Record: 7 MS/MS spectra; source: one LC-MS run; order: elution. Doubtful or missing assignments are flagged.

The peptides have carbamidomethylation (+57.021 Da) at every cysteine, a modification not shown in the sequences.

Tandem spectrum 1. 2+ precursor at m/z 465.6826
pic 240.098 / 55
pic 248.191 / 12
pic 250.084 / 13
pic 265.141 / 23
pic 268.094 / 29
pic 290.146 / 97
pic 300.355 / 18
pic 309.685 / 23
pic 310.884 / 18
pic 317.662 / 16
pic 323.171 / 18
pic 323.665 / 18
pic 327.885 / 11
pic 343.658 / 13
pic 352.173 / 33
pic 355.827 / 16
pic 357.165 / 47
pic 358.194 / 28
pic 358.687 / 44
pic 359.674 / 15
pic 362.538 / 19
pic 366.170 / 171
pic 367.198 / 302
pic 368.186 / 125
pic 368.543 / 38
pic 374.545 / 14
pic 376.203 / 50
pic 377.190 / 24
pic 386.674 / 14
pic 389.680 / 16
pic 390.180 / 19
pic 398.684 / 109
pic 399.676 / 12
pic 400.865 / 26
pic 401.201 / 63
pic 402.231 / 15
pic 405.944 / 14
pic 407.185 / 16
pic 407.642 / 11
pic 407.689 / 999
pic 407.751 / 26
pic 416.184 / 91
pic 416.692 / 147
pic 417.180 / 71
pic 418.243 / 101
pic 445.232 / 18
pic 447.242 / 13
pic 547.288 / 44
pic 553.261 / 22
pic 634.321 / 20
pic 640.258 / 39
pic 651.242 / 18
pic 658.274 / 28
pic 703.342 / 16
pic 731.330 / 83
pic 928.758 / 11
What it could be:
  ES(ph)SEKDR, probability 98%
Precursor error: +1.6 ppm
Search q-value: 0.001
Fragment matches: 290.146 y2 +DR, 418.243 y3 +K, 547.288 y4 +E, 634.321 y5 +S, 317.662 y5++, 265.141 y4-H2O++, 703.342 y6-H3PO4, 352.173 y6-H3PO4++, 658.274 b6-H3PO4, 416.692 precursor-H3PO4++

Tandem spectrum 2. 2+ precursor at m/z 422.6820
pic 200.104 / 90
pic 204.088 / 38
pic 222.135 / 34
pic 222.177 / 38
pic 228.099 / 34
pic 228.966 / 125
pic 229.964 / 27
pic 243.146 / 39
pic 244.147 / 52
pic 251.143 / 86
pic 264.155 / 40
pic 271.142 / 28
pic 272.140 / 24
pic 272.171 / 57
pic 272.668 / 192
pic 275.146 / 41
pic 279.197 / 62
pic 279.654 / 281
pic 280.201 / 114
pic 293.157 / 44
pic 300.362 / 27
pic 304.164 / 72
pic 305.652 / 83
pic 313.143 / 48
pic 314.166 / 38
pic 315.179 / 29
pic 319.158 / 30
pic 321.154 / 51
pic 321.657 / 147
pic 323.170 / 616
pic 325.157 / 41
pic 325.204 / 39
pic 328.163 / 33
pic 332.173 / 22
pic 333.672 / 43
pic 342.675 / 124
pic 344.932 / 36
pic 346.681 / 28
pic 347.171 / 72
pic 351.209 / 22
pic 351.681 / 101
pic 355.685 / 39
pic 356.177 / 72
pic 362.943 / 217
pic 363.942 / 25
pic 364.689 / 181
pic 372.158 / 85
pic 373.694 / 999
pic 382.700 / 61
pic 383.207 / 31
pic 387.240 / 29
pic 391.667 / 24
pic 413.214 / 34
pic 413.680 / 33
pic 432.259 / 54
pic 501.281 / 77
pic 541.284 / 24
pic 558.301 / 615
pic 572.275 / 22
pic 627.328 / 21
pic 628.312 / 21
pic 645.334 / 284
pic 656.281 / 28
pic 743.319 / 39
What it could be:
  TSGS(ph)KER, probability 99%
Precursor error: +0.8 ppm
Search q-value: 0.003
Fragment matches: 304.164 y2 +ER, 432.259 y3 +K, 656.281 y5 +GS(ph), 743.319 y6 +S, 372.158 y6++, 501.281 y4-H3PO4, 251.143 y4-H3PO4++, 558.301 y5-H3PO4, 279.654 y5-H3PO4++, 645.334 y6-H3PO4, 323.170 y6-H3PO4++, 228.099 b3-H2O, 572.275 b6-H3PO4, 373.694 precursor-H3PO4++, 413.680 precursor-H2O++

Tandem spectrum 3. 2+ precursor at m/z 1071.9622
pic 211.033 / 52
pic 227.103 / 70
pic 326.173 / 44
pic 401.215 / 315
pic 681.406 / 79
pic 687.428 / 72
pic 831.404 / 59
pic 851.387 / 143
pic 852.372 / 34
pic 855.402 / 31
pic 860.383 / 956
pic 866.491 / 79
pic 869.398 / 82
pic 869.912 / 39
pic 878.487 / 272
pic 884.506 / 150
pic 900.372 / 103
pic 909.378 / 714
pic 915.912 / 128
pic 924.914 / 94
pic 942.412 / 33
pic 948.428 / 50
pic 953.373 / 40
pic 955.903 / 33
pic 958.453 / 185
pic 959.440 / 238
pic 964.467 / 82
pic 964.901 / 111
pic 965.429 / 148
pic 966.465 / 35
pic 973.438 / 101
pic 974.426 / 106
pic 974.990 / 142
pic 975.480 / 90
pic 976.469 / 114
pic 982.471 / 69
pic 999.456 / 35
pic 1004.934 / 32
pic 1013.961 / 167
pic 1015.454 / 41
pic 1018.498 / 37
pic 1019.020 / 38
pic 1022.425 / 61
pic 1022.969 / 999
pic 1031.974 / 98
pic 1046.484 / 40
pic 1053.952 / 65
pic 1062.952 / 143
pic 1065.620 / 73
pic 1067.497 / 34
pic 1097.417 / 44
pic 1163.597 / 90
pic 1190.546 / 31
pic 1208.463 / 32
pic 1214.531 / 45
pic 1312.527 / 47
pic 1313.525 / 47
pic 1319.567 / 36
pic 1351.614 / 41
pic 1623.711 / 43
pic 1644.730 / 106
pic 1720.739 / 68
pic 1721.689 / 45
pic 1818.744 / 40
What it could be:
  VPEPPSSHSQGSGPSSGS(ph)PER, probability 75%
  VPEPPSSHSQGSGPSS(ph)GSPER, probability 10%
  VPEPPSSHSQGSGPS(ph)SGSPER, probability 5%
Fragment matches for the leading candidate: 401.215 y3 +PER, 953.373 y9, 1097.417 y11 +GS, 1312.527 y13 +SQ, 909.378 y18++, 1022.425 y20++ +PE, 326.173 b3 +VPE, 831.404 b8, 1046.484 b10 +SQ, 1190.546 b12 +GS, 855.402 y9-H3PO4, 999.456 y11-H3PO4, 1208.463 y12-NH3, 1214.531 y13-H3PO4, 1351.614 y14-H3PO4, 860.383 y18-H3PO4++, 900.372 y18-H2O++, 924.914 y19-H3PO4++, 964.901 y19-H2O++, 973.438 y20-H3PO4++, 1644.730 b18-H3PO4, 1018.498 a10, 1022.969 precursor-H3PO4++, 1062.952 precursor-H2O++, 227.103 int. PE, 1313.525 y13 M+1

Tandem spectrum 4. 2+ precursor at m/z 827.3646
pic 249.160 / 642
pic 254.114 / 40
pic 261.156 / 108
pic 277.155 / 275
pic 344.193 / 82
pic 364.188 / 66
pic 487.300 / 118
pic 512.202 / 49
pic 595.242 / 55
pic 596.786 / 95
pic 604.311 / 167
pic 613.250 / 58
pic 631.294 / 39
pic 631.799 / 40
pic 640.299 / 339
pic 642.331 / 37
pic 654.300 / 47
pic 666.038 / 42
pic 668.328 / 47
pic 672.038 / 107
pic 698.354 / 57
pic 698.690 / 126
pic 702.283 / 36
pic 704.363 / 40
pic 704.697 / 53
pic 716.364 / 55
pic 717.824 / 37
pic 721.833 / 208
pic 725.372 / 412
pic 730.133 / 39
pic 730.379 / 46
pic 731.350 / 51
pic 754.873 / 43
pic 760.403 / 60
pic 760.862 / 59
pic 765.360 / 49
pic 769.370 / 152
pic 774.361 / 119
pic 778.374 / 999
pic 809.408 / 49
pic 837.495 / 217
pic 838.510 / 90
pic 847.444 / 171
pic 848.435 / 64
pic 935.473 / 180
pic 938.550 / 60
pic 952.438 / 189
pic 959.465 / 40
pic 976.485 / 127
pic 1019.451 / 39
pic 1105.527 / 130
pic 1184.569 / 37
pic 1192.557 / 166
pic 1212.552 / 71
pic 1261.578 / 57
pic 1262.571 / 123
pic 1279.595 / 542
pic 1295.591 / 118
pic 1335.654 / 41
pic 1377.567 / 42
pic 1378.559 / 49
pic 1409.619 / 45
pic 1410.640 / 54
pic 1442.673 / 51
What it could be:
  LYSSEESRPYT(ph)NK, probability 99%
Precursor error: +3.8 ppm
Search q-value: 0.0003
Fragment matches: 261.156 y2 +NK, 702.283 y5 +PYT(ph), 1377.567 y11, 277.155 b2 +LY, 364.188 b3 +S, 952.438 b8, 1212.552 b10 +PY, 344.193 y3-H3PO4, 604.311 y5-H3PO4, 760.403 y6-H3PO4, 847.444 y7-H3PO4, 976.485 y8-H3PO4, 1105.527 y9-H3PO4, 1192.557 y10-H3PO4, 596.786 y10-H3PO4++, 1279.595 y11-H3PO4, 640.299 y11-H3PO4++, 721.833 y12-H3PO4++, 1295.591 b11-H3PO4, 249.160 a2, 778.374 precursor-H3PO4++, 1378.559 y11 M+1

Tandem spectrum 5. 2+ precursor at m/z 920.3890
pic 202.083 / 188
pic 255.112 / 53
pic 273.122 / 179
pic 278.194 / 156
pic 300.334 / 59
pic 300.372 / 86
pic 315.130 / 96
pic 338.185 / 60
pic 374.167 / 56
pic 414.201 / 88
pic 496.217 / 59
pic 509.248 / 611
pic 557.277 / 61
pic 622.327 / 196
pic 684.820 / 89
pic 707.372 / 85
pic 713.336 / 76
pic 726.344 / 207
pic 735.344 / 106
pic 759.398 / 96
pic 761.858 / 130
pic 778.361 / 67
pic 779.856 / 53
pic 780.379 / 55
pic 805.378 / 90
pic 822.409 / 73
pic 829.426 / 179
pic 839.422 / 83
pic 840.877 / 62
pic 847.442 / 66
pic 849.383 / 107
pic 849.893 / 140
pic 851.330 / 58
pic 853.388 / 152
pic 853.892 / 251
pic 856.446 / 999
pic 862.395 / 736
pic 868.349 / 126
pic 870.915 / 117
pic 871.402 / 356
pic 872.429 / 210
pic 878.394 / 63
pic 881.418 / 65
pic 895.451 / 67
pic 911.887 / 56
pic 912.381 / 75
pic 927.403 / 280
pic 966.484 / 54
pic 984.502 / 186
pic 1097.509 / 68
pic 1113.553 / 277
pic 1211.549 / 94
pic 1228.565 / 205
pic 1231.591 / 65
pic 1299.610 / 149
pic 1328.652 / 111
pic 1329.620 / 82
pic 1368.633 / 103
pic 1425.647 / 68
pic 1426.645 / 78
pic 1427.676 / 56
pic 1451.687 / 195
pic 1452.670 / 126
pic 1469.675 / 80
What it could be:
  NSATS(ph)ADEQPHIGNYR, probability 99%
Precursor error: +2.7 ppm
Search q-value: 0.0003
Fragment matches: 338.185 y2 +YR, 509.248 y4 +GN, 622.327 y5 +I, 759.398 y6 +H, 856.446 y7 +P, 984.502 y8 +Q, 1113.553 y9 +E, 557.277 y9++, 1228.565 y10 +D, 1299.610 y11 +A, 202.083 b2 +NS, 273.122 b3 +A, 374.167 b4 +T, 839.422 y7-NH3, 1211.549 y10-NH3, 1368.633 y12-H3PO4, 684.820 y12-H3PO4++, 1469.675 y13-H3PO4, 735.344 y13-H3PO4++, 255.112 b3-H2O, 871.402 precursor-H3PO4++, 911.887 precursor-NH3++, 912.381 precursor-NH3++ M+1

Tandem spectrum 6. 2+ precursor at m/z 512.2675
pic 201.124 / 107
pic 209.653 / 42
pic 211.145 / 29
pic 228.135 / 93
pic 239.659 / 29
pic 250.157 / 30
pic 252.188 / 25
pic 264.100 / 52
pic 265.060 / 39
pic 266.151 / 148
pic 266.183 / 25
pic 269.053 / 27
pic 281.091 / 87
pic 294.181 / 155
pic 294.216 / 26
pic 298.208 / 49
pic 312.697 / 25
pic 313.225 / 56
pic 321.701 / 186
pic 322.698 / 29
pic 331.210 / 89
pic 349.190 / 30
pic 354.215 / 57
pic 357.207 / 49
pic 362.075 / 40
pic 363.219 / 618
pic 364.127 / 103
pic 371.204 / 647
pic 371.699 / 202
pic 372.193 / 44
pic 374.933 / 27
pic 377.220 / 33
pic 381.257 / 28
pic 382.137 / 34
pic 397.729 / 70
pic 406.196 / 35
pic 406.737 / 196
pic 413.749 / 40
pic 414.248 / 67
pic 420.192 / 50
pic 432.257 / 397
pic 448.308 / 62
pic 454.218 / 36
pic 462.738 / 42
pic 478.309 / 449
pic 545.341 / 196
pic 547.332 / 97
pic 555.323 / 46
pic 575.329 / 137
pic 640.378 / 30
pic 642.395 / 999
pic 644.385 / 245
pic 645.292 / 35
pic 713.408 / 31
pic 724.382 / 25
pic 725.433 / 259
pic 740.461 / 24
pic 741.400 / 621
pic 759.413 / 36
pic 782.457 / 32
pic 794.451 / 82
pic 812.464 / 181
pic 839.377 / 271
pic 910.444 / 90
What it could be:
  IST(ph)PLTGVR, probability 98%
Precursor error: +4.2 ppm
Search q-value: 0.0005
Fragment matches: 331.210 y3 +GVR, 432.257 y4 +T, 545.341 y5 +L, 642.395 y6 +P, 321.701 y6++, 910.444 y8 +ST(ph), 201.124 b2 +IS, 382.137 b3 +T(ph), 414.248 y4-H2O, 312.697 y6-H2O++, 725.433 y7-H3PO4, 363.219 y7-H3PO4++, 812.464 y8-H3PO4, 406.737 y8-H3PO4++, 364.127 b3-H2O, 211.145 int. PL, 269.053 int. ST(ph)

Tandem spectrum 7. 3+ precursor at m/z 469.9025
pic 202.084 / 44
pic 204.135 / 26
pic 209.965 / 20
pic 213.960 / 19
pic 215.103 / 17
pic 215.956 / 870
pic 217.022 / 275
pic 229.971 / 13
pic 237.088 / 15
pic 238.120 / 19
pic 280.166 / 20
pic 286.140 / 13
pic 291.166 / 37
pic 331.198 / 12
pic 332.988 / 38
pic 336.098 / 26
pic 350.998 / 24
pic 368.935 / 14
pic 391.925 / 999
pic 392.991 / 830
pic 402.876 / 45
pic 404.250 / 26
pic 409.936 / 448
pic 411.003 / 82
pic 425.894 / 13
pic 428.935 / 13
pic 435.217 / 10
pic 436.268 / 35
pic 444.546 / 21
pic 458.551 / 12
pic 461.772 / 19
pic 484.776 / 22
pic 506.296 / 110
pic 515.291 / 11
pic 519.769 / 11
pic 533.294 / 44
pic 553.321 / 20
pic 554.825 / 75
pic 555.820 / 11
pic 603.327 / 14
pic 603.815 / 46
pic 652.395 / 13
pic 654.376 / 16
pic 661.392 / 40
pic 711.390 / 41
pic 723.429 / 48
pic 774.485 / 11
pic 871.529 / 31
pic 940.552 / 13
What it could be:
  NSPAS(ph)PLKELSGK, probability 90%
Precursor error: +3.6 ppm
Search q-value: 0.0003
Fragment matches: 204.135 y2 +GK, 291.166 y3 +S, 404.250 y4 +L, 533.294 y5 +E, 661.392 y6 +K, 331.198 y6++, 774.485 y7 +L, 871.529 y8 +P, 436.268 y8++, 519.769 y9++ +S(ph), 603.815 y11++ +PA, 402.876 y11+++, 202.084 b2 +NS, 515.291 y5-H2O, 940.552 y9-H3PO4, 506.296 y10-H3PO4++, 554.825 y11-H3PO4++

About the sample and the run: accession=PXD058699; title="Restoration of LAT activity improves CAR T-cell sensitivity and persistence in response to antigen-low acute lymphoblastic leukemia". Material from Homo sapiens was analysed. Sample details: strain: Jurkat (CD22BBz CAR clone) co-incubated with NALM6; material: cells; time: 15 min co-incubation; extract: phosphopeptides (TiO2 and Fe-NTA enrichment); fraction: high pH fraction 11. Proteolytic enzyme: trypsin. Instrument and fragmentation method: Q Exactive HF-X, HCD.